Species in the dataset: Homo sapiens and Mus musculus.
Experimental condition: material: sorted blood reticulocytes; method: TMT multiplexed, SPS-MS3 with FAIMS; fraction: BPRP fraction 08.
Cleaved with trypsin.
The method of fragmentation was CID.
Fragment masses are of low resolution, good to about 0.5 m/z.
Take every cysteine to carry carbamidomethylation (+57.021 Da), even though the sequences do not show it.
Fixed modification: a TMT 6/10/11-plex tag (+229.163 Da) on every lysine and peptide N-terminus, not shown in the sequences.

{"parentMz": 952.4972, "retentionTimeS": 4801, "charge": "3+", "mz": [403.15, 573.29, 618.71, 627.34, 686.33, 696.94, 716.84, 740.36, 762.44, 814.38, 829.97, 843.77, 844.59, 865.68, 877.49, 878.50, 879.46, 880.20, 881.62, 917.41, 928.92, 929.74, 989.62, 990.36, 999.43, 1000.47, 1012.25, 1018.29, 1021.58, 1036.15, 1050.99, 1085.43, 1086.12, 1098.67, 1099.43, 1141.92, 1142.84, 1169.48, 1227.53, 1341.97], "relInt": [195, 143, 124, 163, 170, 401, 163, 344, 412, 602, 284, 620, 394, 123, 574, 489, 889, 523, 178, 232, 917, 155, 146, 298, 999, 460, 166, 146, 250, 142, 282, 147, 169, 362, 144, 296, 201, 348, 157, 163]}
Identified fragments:
y3: 403.15
y5: 573.29
b4: 627.34
y6: 686.33
b10 2+: 696.94
b5: 740.36
b11 2+: 762.44
y8: 814.38
b12 2+: 843.77
b6: 877.49
b13 2+: 879.46
b14 2+: 928.92
y18 2+: 990.36
y10: 999.43
y10 isotope: 1000.47
b16 2+: 1021.58
b18 2+: 1085.43
y11: 1098.67
b19 2+: 1141.92
y12: 1169.48
b21 2+: 1227.53
Candidate: VGQILHPEECMYAVGQGALAVEVR
Certainty: confident
Modified residues: only the fixed ones | Formula: C122[13C]4H204N33[15N]O37S2 | Mass error: +0.9 ppm | Backbone bonds with an ion: 12 of 23 | From protein: Porphobilinogen deaminase (Hmbs, P22907) | Position in protein: 202-225 | Order not shown by the fragments: V1-I4, P7-C10, G15-Q16, G17-A18, A20-V21, E22-R24